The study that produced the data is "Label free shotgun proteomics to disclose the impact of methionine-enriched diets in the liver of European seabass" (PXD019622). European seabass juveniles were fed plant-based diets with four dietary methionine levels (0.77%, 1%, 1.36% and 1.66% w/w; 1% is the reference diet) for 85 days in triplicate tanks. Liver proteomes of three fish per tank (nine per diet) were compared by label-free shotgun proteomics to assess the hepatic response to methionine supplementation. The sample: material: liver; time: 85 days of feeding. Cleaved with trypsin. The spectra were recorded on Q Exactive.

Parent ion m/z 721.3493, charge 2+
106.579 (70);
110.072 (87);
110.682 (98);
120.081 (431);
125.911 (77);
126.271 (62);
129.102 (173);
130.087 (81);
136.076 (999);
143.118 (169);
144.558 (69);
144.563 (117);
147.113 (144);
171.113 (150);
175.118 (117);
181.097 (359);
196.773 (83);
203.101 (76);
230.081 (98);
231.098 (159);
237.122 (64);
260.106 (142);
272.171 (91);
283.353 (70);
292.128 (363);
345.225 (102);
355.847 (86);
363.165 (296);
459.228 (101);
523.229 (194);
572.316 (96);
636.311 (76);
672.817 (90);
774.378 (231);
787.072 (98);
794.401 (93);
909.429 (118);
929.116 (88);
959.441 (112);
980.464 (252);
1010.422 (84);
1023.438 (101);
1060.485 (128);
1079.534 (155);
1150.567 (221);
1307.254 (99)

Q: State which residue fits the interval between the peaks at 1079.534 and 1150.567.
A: The residue mass of alanine (A) is 71.037, which matches the gap of 71.033.

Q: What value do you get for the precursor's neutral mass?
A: The value is 1440.684 Da, the product of (m/z − 1.00728) and 2.

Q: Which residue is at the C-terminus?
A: K, lysine.

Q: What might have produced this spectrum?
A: YQAVADEYNQLK
Certainty: 99%

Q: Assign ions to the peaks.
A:
147.113	y(1)
794.401	y(6)
909.429	y(7)
980.464	y(8)
1079.534	y(9)
1150.567	y(10)
292.128	b(2)
363.165	b(3)
129.102	y(1)-H2O
130.087	y(1)-NH3
136.076	Imm-Y

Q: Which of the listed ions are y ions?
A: y1, y6, y7, y8, y9 and y10.

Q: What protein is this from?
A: Occludin (si:ch73-61d6.3, A0A8C4GZG3), residues 497 to 508.

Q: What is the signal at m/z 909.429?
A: The peak at m/z 909.429 comes from y(7), that is, the last 7 residues (DEYNQLK), charge 1+.